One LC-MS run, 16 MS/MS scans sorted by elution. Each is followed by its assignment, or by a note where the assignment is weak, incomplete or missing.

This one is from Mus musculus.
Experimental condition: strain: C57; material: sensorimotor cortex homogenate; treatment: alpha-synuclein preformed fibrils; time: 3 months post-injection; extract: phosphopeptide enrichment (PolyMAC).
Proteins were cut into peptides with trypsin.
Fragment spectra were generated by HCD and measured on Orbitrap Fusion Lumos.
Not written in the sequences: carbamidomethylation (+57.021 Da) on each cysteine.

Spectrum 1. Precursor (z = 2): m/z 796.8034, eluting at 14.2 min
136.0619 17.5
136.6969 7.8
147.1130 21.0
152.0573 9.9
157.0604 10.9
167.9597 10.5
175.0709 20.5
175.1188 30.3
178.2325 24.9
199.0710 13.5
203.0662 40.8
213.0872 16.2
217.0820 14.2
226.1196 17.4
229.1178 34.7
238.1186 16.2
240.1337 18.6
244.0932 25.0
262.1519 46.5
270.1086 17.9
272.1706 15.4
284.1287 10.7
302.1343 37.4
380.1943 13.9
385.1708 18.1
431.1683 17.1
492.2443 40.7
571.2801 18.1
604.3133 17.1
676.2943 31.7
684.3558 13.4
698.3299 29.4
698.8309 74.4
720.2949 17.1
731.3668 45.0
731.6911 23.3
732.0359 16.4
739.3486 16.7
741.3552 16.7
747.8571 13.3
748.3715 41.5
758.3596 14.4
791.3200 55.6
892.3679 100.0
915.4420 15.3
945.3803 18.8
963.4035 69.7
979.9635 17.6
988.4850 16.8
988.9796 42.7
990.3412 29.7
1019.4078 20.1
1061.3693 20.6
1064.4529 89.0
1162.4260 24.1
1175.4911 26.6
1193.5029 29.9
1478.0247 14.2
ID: SDVETATDS[+79.9663]DTESR
Conf.: 98%
Could also be: none
Mods: phosphorylation on S9; Chemical formula: C57H94N17O34P
Interpreted peaks: [(175.12, "y1"), (262.15, "y2"), (492.24, "y4"), (990.34, "y8"), (1061.37, "y9"), (1162.43, "y10"), (203.07, "b2"), (302.13, "b3"), (676.29, "y6-H3PO4"), (791.32, "y7-H3PO4"), (892.37, "y8-H3PO4"), (963.40, "y9-H3PO4"), (1064.45, "y10-H3PO4"), (175.07, "a2"), (199.07, "internal TD-H2O"), (217.08, "internal TD"), (229.12, "internal VE")]

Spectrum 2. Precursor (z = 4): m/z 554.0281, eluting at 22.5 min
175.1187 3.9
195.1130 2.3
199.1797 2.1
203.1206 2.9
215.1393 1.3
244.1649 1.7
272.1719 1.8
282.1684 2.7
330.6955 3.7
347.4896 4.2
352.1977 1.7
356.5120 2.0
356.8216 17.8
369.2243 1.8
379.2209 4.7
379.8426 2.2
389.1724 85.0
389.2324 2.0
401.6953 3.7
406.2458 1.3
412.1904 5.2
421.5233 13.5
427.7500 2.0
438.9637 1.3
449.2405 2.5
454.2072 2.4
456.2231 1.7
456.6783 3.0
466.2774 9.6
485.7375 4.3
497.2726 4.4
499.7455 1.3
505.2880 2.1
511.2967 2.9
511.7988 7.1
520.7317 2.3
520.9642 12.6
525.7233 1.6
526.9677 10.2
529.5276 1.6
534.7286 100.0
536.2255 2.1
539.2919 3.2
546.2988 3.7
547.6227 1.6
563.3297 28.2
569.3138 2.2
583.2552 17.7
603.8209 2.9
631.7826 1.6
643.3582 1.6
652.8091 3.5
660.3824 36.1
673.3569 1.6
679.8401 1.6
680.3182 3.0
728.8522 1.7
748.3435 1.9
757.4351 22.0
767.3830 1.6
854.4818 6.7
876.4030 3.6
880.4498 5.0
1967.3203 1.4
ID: GARECMPHHPVSPSEPRLR
Conf.: 60%
Could also be: none
Interpreted peaks: [(175.12, "y1"), (757.44, "y6"), (379.22, "y6++"), (854.48, "y7"), (427.75, "y7++"), (569.31, "y10++"), (680.32, "b12++"), (511.80, "y9-H2O++"), (876.40, "b16-H2O++")]

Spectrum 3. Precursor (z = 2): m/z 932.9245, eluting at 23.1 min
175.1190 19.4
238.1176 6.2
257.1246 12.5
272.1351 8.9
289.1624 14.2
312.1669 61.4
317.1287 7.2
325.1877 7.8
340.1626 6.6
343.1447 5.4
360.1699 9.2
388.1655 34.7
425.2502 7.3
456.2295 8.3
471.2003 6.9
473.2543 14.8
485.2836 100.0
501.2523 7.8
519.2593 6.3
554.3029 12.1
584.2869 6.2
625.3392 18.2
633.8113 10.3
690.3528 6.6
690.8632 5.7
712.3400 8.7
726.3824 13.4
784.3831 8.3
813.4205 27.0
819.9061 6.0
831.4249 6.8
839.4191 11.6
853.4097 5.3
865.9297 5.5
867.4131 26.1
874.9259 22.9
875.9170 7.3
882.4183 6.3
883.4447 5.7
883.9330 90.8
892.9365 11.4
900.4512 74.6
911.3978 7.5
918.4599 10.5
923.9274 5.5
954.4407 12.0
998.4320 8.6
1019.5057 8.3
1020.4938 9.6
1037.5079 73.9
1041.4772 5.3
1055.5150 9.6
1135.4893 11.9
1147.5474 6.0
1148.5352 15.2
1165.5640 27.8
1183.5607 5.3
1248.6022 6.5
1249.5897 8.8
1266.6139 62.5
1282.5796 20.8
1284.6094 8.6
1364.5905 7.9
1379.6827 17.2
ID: AGAGMITQHSSTAS[+79.9663]PVNR
Conf.: 99%
Could also be: none
Mods: phosphorylation on S14; Chemical formula: C72H122N25O29PS
Interpreted peaks: [(175.12, "y1"), (289.16, "y2"), (485.28, "y4"), (911.40, "y8"), (998.43, "y9"), (1135.49, "y10"), (1364.59, "y12"), (257.12, "b4"), (388.17, "b5"), (501.25, "b6"), (867.41, "b9"), (954.44, "b10"), (1041.48, "b11"), (272.14, "y2-NH3"), (554.30, "y5-H3PO4"), (625.34, "y6-H3PO4"), (813.42, "y8-H3PO4"), (900.45, "y9-H3PO4"), (1037.51, "y10-H3PO4"), (519.26, "y10-H3PO4++"), (1165.56, "y11-H3PO4"), (1266.61, "y12-H3PO4"), (633.81, "y12-H3PO4++"), (690.35, "y13-H3PO4++"), (784.38, "y15-H3PO4++"), (819.91, "y16-H3PO4++"), (584.29, "b7-H2O"), (712.34, "b8-H2O"), (1282.58, "b14-H3PO4"), (360.17, "a5"), (473.25, "a6"), (839.42, "a9"), (883.93, "precursor-H3PO4++"), (317.13, "internal GAGM")]

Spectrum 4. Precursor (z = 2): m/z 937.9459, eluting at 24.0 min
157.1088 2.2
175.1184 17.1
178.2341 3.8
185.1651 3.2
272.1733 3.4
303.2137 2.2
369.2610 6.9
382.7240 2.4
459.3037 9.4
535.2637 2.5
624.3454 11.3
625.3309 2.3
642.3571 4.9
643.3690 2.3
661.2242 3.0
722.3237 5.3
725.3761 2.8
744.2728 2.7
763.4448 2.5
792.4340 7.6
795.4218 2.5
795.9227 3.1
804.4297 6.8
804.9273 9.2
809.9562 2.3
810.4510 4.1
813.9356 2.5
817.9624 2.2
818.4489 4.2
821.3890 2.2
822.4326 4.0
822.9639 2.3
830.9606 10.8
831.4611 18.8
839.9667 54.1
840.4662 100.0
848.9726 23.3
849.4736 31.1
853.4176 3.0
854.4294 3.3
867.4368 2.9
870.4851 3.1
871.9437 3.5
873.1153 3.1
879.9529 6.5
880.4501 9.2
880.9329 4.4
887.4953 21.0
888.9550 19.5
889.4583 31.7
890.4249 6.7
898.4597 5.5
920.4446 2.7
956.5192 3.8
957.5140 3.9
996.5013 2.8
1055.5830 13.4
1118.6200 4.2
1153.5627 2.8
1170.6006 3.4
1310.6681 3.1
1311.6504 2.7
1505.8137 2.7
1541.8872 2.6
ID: VIRS[+79.9663]ADVS[+79.9663]PTTEGVKR
Conf.: 95%
Could also be: none
Mods: phosphorylation on S4 and phosphorylation on S8; Chemical formula: C72H129N23O31P2
Interpreted peaks: [(175.12, "y1"), (303.21, "y2"), (459.30, "y4"), (887.50, "y8"), (1153.56, "y10"), (369.26, "b3"), (722.32, "b6"), (821.39, "b7"), (157.11, "y1-H2O"), (956.52, "y9-H3PO4"), (1055.58, "y10-H3PO4"), (624.35, "b6-H3PO4"), (185.17, "a2"), (888.96, "precursor-H3PO4++"), (889.46, "precursor-H3PO4++ 13C"), (957.51, "y9-H3PO4 13C")]

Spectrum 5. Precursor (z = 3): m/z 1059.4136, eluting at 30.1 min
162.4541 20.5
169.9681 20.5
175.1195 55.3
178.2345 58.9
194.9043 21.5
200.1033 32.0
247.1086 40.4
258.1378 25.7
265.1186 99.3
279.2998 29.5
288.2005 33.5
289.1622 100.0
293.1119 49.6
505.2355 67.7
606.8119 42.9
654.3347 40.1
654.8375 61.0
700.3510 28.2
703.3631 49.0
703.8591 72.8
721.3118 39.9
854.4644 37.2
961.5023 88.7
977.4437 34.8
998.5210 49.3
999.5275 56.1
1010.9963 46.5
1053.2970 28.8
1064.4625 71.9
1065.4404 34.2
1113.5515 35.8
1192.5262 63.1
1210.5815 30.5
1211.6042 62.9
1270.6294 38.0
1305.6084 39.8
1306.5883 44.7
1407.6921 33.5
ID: EYVS[+79.9663]NDATQS[+79.9663]DDEEKLQSQQTDTDGGR
Conf.: 35%
Could also be: EYVS[+79.9663]NDAT[+79.9663]QSDDEEKLQSQQTDTDGGR (25%); EYVSNDAT[+79.9663]QS[+79.9663]DDEEKLQSQQTDTDGGR (20%)
Interpreted peaks (best match): [(175.12, "y1"), (289.16, "y3"), (505.24, "y5"), (721.31, "y7"), (977.44, "y9"), (1064.46, "y10"), (1192.53, "y11"), (1305.61, "y12"), (293.11, "b2"), (265.12, "a2")]

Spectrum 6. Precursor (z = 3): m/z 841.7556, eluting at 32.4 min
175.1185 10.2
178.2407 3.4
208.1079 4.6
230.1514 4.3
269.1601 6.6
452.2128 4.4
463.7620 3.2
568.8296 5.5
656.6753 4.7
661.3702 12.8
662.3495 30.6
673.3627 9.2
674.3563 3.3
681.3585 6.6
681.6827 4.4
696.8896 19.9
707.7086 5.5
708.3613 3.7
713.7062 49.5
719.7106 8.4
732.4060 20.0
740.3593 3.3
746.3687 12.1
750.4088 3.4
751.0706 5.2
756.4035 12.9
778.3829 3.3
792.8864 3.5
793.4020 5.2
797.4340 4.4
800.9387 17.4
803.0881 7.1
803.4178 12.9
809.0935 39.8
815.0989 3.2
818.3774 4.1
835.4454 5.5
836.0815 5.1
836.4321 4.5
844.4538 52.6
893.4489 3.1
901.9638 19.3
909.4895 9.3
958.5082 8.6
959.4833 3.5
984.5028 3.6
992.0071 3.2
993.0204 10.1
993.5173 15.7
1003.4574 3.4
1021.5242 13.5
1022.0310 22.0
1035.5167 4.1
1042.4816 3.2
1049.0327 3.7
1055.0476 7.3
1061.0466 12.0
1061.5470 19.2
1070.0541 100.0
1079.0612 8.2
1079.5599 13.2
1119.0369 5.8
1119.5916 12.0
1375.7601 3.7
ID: GTKPGS[+79.9663]LDSHAAGQPLPRPSVSQR
Conf.: 99%
Could also be: none
Mods: phosphorylation on S6; Chemical formula: C103H172N35O37P
Interpreted peaks: [(175.12, "y1"), (673.36, "y6"), (463.76, "y8++"), (568.83, "y10++"), (661.37, "y12++"), (696.89, "y13++"), (732.41, "y14++"), (800.94, "y15++"), (844.45, "y16++"), (901.96, "y17++"), (958.51, "y18++"), (1119.04, "y21++"), (746.37, "y21+++"), (909.49, "y8-NH3"), (835.45, "y16-H2O++"), (893.45, "y17-NH3++"), (993.02, "y19-H3PO4++"), (1021.52, "y20-H3PO4++"), (1070.05, "y21-H3PO4++"), (269.16, "b3-H2O"), (809.09, "precursor-H3PO4+++"), (836.08, "precursor-NH3+++"), (230.15, "internal TK"), (993.52, "y19-H3PO4++ 13C"), (1022.03, "y20-H3PO4++ 13C")]

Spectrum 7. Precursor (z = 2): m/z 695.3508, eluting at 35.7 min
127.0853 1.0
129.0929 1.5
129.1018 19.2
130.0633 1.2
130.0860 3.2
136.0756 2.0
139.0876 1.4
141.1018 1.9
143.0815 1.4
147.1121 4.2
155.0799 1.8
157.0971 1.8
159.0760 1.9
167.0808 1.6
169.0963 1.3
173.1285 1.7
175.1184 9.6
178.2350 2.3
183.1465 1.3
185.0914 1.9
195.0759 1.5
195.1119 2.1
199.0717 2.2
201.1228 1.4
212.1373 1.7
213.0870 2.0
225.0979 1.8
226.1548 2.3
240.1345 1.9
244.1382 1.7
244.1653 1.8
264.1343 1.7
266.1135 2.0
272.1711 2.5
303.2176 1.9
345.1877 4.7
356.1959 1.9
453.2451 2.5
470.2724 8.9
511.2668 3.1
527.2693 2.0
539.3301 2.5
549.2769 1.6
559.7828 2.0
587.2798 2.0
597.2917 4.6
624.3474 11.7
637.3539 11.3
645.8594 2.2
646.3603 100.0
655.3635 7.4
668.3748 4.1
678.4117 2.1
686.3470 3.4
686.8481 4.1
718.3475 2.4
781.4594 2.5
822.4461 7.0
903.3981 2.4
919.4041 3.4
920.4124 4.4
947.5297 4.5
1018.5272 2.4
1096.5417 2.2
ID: SRTPS[+79.9663]LPTPPTR
Conf.: 95%
Could also be: none
Mods: phosphorylation on S5; Chemical formula: C56H97N18O21P
Interpreted peaks: [(175.12, "y1"), (470.27, "y4"), (668.37, "y6"), (781.46, "y7"), (244.14, "b2"), (345.19, "b3"), (920.41, "b8"), (356.20, "y3-NH3"), (453.25, "y4-NH3"), (947.53, "y9-H3PO4"), (511.27, "b5-H3PO4"), (624.35, "b6-H3PO4"), (822.45, "b8-H3PO4"), (903.40, "b8-NH3"), (646.36, "precursor-H3PO4++"), (686.35, "precursor-H2O++"), (686.85, "precursor-NH3++"), (195.11, "internal PP")]

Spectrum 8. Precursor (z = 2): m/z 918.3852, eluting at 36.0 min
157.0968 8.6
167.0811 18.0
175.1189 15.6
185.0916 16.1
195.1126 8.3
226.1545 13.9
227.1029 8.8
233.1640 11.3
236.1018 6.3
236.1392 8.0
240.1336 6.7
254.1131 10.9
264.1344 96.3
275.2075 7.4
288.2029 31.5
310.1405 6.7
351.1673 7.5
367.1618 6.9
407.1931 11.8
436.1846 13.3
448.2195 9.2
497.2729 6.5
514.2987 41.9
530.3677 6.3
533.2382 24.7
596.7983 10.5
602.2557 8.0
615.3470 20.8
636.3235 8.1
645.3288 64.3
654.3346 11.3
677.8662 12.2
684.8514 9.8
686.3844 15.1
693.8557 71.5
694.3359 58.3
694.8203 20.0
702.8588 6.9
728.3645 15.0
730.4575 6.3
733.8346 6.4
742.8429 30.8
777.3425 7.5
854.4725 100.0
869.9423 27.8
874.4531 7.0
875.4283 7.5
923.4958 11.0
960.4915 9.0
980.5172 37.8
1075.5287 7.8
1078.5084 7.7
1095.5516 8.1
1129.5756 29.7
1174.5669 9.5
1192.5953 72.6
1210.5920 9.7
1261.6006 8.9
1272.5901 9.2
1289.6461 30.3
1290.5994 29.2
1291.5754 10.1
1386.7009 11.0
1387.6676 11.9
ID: SPS[+79.9663]PPPDGS[+79.9663]PAATPEIR
Conf.: 90%
Could also be: S[+79.9663]PSPPPDGS[+79.9663]PAATPEIR (5%)
Mods: phosphorylation on S3 and phosphorylation on S9; Chemical formula: C72H116N20O32P2
Interpreted peaks (best match): [(175.12, "y1"), (288.20, "y2"), (514.30, "y4"), (615.35, "y5"), (686.38, "y6"), (854.47, "y8"), (742.84, "y14++"), (185.09, "b2"), (497.27, "y4-NH3"), (923.50, "y9-H3PO4"), (980.52, "y10-H3PO4"), (1095.55, "y11-H3PO4"), (1192.60, "y12-H3PO4"), (596.80, "y12-H3PO4++"), (1289.65, "y13-H3PO4"), (645.33, "y13-H3PO4++"), (1386.70, "y14-H3PO4"), (693.86, "y14-H3PO4++"), (733.83, "y14-H2O++"), (167.08, "b2-H2O"), (254.11, "b3-H3PO4"), (351.17, "b4-H3PO4"), (448.22, "b5-H3PO4"), (157.10, "a2"), (195.11, "internal PP"), (227.10, "internal PE"), (240.13, "internal PAA"), (310.14, "internal PPD"), (367.16, "internal PPDG"), (407.19, "internal PPPD")]

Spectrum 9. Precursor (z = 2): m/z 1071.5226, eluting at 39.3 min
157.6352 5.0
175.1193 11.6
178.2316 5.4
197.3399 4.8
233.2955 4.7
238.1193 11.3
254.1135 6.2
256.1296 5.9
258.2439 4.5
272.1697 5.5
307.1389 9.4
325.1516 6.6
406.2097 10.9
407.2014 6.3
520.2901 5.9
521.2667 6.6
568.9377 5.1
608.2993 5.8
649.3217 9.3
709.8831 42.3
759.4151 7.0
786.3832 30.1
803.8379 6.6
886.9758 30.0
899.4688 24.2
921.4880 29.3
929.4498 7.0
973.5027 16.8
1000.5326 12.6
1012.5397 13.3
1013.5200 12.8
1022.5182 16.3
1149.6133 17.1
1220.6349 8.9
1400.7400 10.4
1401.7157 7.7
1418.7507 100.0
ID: TTS[+79.9663]PASVPTAHLIHQTTGSR
Conf.: 95%
Could also be: none
Mods: phosphorylation on S3; Chemical formula: C87H145N28O33P
Interpreted peaks: [(175.12, "y1"), (521.27, "y5"), (649.32, "y6"), (786.38, "y7"), (899.47, "y8"), (1012.54, "y9"), (1149.61, "y10"), (1220.63, "y11"), (1418.75, "y13"), (709.88, "y13++"), (759.42, "y14++"), (886.98, "y17++"), (1400.74, "y13-H2O"), (1401.72, "y13-NH3"), (921.49, "y18-H3PO4++"), (1022.52, "precursor-H3PO4++"), (238.12, "internal PAS-H2O"), (256.13, "internal PAS"), (407.20, "internal PTAH"), (520.29, "internal PTAHL")]

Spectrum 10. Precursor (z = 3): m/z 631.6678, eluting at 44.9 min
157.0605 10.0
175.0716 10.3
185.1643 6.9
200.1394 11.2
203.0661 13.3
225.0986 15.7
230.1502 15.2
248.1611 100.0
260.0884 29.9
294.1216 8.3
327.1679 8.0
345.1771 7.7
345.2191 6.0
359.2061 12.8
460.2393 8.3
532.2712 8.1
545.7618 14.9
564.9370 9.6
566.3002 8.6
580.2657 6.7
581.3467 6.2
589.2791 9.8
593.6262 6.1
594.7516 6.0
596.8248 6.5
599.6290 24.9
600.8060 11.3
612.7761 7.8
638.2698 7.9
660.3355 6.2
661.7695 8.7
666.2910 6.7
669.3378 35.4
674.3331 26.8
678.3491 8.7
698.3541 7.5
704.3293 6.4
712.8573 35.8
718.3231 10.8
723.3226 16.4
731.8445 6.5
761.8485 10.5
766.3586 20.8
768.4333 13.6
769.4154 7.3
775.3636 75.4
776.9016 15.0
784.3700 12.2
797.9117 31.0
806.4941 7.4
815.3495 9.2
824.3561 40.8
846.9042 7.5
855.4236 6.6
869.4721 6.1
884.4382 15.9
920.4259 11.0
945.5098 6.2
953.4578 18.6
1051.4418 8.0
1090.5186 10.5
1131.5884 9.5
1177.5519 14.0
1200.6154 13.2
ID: QVLPSGASHFTPPQTPTK
Conf.: 90%
Could also be: none
Mods: none; Chemical formula: C85H133N23O26
Interpreted peaks: [(248.16, "y2"), (345.22, "y3"), (768.43, "y7"), (869.47, "y8"), (776.90, "y15++"), (660.34, "b13++"), (230.15, "y2-H2O"), (200.14, "a2")]

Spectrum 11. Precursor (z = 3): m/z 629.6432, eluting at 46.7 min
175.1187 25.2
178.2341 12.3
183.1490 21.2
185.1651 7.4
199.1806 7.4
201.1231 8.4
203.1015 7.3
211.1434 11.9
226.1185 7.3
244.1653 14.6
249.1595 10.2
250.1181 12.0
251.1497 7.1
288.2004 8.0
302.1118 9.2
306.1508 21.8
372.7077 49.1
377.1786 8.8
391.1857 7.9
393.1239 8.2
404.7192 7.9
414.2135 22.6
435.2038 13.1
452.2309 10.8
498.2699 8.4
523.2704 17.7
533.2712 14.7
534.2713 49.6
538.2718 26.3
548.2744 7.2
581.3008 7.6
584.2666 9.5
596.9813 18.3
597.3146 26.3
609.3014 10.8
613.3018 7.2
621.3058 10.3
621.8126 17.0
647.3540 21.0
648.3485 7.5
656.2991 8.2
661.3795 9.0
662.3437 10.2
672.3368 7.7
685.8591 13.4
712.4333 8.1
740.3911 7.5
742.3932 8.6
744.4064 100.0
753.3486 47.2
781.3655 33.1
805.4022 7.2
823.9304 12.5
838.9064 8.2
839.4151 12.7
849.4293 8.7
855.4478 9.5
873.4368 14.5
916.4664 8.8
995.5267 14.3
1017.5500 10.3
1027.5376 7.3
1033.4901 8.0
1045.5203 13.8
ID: AAYLKDGS[+79.9663]KEPIVEMR
Conf.: 99%
Could also be: none
Mods: phosphorylation on S8; Chemical formula: C79H132N21O28PS
Interpreted peaks: [(175.12, "y1"), (435.20, "y3"), (534.27, "y4"), (647.35, "y5"), (744.41, "y6"), (372.71, "y6++"), (873.44, "y7"), (662.34, "b6"), (855.45, "y7-H2O"), (621.81, "y11-H3PO4++"), (685.86, "y12-H3PO4++"), (823.93, "y14-H3PO4++"), (1045.52, "b10-H3PO4"), (523.27, "b10-H3PO4++"), (742.39, "b14-H3PO4++"), (596.98, "precursor-H3PO4+++"), (183.15, "internal PI-CO"), (211.14, "internal PI"), (597.31, "precursor-H3PO4+++ 13C")]

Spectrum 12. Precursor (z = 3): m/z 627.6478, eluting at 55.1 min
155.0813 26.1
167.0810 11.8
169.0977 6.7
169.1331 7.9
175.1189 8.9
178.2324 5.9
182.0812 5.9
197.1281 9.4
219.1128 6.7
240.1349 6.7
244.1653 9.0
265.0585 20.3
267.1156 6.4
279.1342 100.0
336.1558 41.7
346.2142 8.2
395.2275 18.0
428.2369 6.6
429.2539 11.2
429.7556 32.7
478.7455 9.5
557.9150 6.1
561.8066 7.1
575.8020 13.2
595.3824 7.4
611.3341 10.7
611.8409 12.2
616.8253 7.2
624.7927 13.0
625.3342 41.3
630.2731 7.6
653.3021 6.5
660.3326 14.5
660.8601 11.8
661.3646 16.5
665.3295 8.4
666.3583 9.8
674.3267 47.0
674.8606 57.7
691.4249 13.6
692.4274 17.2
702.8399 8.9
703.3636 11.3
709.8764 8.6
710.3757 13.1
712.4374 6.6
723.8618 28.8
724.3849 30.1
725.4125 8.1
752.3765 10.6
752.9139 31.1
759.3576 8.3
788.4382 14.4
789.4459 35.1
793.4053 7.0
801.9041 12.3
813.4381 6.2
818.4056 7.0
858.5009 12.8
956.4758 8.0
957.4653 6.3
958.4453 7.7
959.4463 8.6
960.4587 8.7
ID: DRRPS[+79.9663]KEVEAVVVGPY
Conf.: 90%
Could also be: none
Mods: phosphorylation on S5; Chemical formula: C79H130N23O28P
Interpreted peaks: [(182.08, "y1"), (279.13, "y2"), (336.16, "y3"), (428.24, "b3"), (624.79, "b10++"), (674.33, "b11++"), (723.86, "b12++"), (801.90, "b14++"), (575.80, "b10-H3PO4++"), (625.33, "b11-H3PO4++"), (752.91, "b14-H3PO4++"), (155.08, "internal GP"), (265.06, "internal PS[+79.9663]")]

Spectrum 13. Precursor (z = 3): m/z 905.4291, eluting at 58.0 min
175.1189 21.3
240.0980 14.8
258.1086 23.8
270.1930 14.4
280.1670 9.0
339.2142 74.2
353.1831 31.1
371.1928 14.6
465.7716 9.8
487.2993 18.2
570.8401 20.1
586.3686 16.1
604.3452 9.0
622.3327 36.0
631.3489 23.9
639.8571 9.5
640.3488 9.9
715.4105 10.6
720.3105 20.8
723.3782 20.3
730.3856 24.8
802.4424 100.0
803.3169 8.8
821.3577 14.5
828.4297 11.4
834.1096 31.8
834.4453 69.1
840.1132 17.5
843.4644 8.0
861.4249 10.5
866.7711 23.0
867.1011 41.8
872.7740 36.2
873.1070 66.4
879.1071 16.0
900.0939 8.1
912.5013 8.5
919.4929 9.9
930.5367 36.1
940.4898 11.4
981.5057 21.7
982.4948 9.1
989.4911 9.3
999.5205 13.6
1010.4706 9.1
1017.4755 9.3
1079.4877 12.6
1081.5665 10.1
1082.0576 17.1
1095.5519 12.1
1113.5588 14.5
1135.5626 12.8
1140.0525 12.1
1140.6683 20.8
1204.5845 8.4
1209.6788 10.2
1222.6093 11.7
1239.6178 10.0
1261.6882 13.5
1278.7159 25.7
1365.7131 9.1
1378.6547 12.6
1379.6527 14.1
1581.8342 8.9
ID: RIS[+79.9663]PADTPVSESSS[+79.9663]PLKSEVLAQR
Conf.: 85%
Could also be: RIS[+79.9663]PADTPVSESS[+79.9663]SPLKSEVLAQR (10%)
Mods: phosphorylation on S3 and phosphorylation on S14; Chemical formula: C108H186N32O45P2
Interpreted peaks (best match): [(175.12, "y1"), (487.30, "y4"), (586.37, "y5"), (715.41, "y6"), (802.44, "y7"), (930.54, "y8"), (465.77, "y8++"), (1140.67, "y10"), (570.84, "y10++"), (270.19, "b2"), (720.31, "b6"), (821.36, "b7"), (1017.48, "b9"), (339.21, "b3-H3PO4"), (622.33, "b6-H3PO4"), (723.38, "b7-H3PO4"), (919.49, "b9-H3PO4"), (1222.61, "b12-H3PO4"), (872.77, "precursor-H3PO4+++"), (873.11, "precursor-H3PO4+++ 13C")]

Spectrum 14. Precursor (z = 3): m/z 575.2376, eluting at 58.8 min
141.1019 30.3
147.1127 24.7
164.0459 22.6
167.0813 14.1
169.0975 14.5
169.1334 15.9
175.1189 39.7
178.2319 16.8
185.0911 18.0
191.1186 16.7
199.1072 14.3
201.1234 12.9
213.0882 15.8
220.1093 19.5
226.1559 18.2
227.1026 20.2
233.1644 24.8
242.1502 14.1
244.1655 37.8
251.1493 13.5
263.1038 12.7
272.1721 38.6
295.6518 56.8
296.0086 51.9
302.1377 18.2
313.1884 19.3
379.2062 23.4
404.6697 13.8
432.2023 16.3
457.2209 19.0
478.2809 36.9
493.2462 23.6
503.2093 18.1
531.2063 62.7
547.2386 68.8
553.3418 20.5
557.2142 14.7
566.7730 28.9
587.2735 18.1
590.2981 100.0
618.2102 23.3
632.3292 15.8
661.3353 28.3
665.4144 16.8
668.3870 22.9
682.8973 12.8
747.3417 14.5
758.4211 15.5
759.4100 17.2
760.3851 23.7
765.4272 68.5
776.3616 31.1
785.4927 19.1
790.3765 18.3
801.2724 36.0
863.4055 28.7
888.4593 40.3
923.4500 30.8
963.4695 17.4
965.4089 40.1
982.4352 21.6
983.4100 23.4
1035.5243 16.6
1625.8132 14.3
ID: LHQVY[+79.9663]FDAPS[+79.9663]CVK
Conf.: 90%
Could also be: none
Mods: phosphorylation on Y5 and phosphorylation on S10; Chemical formula: C71H108N18O26P2S
Interpreted peaks: [(147.11, "y1"), (251.15, "b2"), (379.21, "b3"), (478.28, "b4"), (983.41, "b7"), (965.41, "b7-H2O")]

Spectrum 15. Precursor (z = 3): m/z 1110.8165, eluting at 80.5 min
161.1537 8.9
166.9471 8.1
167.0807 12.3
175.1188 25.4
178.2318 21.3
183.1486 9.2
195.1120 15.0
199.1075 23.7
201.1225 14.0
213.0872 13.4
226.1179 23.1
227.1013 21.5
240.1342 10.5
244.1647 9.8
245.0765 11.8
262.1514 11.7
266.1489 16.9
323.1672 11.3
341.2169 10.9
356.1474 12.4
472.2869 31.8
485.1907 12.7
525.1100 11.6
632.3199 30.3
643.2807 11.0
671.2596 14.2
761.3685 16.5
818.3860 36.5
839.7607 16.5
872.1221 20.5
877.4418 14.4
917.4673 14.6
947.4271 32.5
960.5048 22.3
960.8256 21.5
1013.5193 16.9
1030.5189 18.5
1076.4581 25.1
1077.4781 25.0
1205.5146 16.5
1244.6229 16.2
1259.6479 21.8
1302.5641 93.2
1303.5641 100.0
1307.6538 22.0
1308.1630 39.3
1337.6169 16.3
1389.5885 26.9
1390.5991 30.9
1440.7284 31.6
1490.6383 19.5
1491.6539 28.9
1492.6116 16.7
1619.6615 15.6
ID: KISS[+79.9663]ESFSSLSSDYLETSPEEEGECPLSR
Conf.: 20%
Could also be: KISSES[+79.9663]FSSLSSDYLETSPEEEGECPLSR (20%); KIS[+79.9663]SESFSSLSSDYLETSPEEEGECPLSR (20%); KISSESFS[+79.9663]SLSSDYLETSPEEEGECPLSR (15%)
Interpreted peaks (best match): [(175.12, "y1"), (262.15, "y2"), (472.29, "y4"), (632.32, "y5"), (761.37, "y6"), (818.39, "y7"), (947.43, "y8"), (1076.46, "y9"), (1205.51, "y10"), (1302.56, "y11"), (1389.59, "y12"), (1490.64, "y13"), (1619.66, "y14"), (643.28, "y11-NH3++"), (1492.61, "y26-H2O++"), (1303.56, "b12-NH3"), (1337.62, "b13-H3PO4"), (199.11, "internal PE-CO"), (201.12, "internal IS"), (227.10, "internal PE"), (356.15, "internal PEE"), (485.19, "internal PEEE"), (1390.60, "y12 13C"), (1491.65, "y13 13C")]

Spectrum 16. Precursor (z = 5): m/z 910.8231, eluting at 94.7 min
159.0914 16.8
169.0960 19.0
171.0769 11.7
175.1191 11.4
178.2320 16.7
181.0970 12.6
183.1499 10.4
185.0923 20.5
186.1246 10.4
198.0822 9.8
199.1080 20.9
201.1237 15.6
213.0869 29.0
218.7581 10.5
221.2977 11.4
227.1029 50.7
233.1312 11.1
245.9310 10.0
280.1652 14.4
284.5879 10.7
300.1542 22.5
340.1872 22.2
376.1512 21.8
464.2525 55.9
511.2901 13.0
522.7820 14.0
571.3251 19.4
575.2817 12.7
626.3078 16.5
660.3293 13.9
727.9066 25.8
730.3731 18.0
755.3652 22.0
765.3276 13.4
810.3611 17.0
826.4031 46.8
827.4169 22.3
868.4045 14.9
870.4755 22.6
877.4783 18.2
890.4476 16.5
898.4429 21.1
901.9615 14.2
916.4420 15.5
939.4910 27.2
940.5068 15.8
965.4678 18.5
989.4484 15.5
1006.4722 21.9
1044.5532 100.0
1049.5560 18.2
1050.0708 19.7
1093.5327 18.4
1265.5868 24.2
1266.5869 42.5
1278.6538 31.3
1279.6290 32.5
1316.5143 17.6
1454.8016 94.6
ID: IADFGMCKENIWDGVTTKTFCGT[+79.9663]PDYIAPEIIAYQPYGK
Conf.: 25%
Could also be: IADFGMCKENIWDGVTTKTFCGTPDY[+79.9663]IAPEIIAYQPYGK (15%); IADFGMCKENIWDGVT[+79.9663]TKTFCGTPDYIAPEIIAYQPYGK (5%); IADFGMCKENIWDGVTTKT[+79.9663]FCGTPDYIAPEIIAYQPYGK (5%)
Interpreted peaks (best match): [(464.25, "y4"), (755.37, "y6"), (826.40, "y7"), (939.49, "y8"), (1278.65, "y11"), (300.15, "b3"), (1266.59, "b22++"), (186.12, "y2-H2O"), (575.28, "y5-NH3"), (810.36, "b14-H2O++"), (340.19, "internal PEI"), (376.15, "internal PDY"), (159.09, "imm. W")]